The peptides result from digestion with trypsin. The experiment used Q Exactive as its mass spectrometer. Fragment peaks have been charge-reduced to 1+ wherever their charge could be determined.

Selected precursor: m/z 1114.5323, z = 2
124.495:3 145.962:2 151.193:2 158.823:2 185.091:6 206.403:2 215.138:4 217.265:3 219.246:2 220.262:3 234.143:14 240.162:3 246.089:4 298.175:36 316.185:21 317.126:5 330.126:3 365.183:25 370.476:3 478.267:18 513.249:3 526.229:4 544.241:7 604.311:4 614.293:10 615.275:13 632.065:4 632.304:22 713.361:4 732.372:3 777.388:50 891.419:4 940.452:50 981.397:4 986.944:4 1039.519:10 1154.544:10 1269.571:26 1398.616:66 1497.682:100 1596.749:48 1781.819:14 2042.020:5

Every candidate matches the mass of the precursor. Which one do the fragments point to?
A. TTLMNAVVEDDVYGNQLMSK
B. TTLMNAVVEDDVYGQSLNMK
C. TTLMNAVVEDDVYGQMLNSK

Option A: TTLMNAVVEDDVYGNQLMSK.

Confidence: near certain
Explained peaks:
1497.68	y13
1398.62	y12
777.39	y7
940.45	y8
1596.75	y14
298.18	b3-H2O
1269.57	y11
365.18	y3
632.30	b6
316.19	b3
478.27	y4
1781.82	y16
234.14	y2
615.28	b6-NH3
614.29	b6-H2O
1154.54	y10
1039.52	y9
544.24	b5-NH3
185.09	b2-H2O
317.13	MNA internal
891.42	y16++
604.31	a6
713.36	b7-H2O
215.14	TL internal
246.09	MN internal
330.13	DDV internal